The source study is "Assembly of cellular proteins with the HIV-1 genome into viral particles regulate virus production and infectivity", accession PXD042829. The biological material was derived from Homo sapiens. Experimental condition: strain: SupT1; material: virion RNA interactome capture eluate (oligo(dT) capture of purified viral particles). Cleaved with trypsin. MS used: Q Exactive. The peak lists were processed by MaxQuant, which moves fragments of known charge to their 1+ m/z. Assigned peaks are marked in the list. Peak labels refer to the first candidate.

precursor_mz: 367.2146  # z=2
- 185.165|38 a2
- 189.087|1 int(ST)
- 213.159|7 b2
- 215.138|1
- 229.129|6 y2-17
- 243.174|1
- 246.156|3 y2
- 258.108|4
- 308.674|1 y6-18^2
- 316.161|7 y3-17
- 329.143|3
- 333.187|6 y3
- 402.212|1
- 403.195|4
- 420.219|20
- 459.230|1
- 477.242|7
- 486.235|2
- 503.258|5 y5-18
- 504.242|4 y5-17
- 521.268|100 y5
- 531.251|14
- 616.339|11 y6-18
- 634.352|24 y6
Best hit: VLSTSAR
Posterior probability: 0.75
Could also be: VLTSSAR (0.20)